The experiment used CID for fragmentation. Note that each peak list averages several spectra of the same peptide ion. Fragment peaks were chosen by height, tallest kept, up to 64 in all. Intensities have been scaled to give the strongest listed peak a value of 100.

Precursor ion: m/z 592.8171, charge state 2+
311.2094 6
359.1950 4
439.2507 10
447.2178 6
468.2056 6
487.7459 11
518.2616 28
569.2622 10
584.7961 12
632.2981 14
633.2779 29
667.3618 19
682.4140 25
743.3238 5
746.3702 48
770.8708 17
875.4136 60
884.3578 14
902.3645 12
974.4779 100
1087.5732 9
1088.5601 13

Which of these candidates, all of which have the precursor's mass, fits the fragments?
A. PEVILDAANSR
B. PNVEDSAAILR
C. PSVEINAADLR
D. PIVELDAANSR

PIVELDAANSR (D). The matched b and y ions number 7 for A, 1 for B, 1 for C and 10 for D.

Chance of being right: 99%
Peak labels: b4+ = 439.2507; y4+ = 447.2178; y9++ = 487.7459; y5+ = 518.2616; y6+ = 633.2779; b6+ = 667.3618; y7+ = 746.3702; y8+ = 875.4136; y9+ = 974.4779; y10+ = 1087.5732